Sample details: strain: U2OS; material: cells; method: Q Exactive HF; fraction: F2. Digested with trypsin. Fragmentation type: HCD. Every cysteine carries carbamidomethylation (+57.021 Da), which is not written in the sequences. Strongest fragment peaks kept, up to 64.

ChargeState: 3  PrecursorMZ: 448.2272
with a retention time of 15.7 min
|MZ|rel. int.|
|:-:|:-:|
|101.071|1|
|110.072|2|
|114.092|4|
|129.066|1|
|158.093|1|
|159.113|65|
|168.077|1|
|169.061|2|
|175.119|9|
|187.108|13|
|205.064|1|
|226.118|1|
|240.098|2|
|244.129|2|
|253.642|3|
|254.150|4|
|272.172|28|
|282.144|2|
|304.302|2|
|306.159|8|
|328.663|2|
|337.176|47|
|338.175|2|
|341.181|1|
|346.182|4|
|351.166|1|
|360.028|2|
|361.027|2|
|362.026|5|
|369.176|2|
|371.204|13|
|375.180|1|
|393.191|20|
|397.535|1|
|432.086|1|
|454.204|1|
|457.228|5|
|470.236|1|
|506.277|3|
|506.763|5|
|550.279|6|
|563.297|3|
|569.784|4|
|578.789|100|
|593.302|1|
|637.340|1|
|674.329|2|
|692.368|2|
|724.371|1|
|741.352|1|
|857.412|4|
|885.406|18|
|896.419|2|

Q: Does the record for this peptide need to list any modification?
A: The answer is no.

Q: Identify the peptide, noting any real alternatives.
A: SVGSVGDSPREPR
Posterior probability: 99%

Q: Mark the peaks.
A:
  175.119 y1+
  272.172 y2+
  371.204 y6++
  457.228 y8++
  506.763 y9++
  550.279 y10++
  578.789 y11++
  187.108 b2+
  244.129 b3+
  158.093 y1-NH3+
  637.340 y5-NH3+
  724.371 y6-NH3+
  896.419 y8-NH3+
  569.784 y11-H2O++
  226.118 b3-H2O+
  159.113 a2+
  470.236 int SPRE

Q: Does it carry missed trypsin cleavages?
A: Total missed: 1 (after R10).

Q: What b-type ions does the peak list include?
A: b2 and b3.

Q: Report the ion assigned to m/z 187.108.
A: m/z 187.108 = b2+; the first 2 residues (SV), charge 1+.